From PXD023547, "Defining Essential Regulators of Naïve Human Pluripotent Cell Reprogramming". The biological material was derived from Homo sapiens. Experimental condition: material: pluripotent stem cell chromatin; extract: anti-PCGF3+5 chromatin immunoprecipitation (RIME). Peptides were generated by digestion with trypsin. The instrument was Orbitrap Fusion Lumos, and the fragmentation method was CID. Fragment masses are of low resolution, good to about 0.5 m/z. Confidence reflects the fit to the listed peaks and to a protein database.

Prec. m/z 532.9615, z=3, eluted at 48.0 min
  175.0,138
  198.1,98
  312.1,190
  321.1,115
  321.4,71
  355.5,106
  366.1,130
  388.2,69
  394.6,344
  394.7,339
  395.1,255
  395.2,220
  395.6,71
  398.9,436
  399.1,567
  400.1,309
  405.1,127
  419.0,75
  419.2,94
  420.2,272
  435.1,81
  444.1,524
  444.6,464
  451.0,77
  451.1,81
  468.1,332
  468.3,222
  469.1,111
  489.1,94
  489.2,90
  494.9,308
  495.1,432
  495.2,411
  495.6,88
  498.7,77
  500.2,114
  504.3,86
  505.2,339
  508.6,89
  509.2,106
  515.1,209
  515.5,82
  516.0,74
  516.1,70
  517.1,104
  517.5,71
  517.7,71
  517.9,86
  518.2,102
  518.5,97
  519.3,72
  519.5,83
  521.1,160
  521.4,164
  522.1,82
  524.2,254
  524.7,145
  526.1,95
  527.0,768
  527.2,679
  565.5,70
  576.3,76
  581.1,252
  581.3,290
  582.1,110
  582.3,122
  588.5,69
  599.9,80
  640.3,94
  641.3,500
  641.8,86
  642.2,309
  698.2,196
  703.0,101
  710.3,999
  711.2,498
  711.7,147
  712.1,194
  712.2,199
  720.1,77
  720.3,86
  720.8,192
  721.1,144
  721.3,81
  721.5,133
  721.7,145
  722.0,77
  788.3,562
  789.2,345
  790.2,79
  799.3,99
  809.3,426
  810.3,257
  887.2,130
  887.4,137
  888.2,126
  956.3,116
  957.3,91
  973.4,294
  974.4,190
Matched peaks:
| m/z | ion |
|---|---|
| 175.0 | y(1) |
| 312.1 | y(2) |
| 399.1 | y(3) |
| 641.3 | y(4) |
| 321.1 | y(4)++ |
| 788.3 | y(5) |
| 394.6 | y(5)++ |
| 887.4 | y(6) |
| 444.1 | y(6)++ |
| 508.6 | y(7)++ |
| 468.1 | b(1) |
| 581.3 | b(2) |
| 710.3 | b(3) |
| 809.3 | b(4) |
| 405.1 | b(4)++ |
| 956.3 | b(5) |
| 599.9 | b(6)++ |
| 711.7 | b(8)++ |
| 527.0 | parent-H2O+++ |
| 582.1 | b(2) iso1 |
| 711.2 | b(3) iso1 |
| 789.2 | y(5) iso1 |
| 810.3 | b(4) iso1 |
Rank 1: [TMTpro]-YIEVFK[Glutaryl]SHR
Posterior probability: 90%
Mods: a TMTpro tag on the N-terminus and glutarylation on K6
Monoisotopic mass: 1595.8632 Da
Intensity explained: 39%
Source protein: Heterogeneous nuclear ribonucleoprotein F (HNRNPF, P52597)
Organism: Homo sapiens
Neutral mass: 1595.863 Da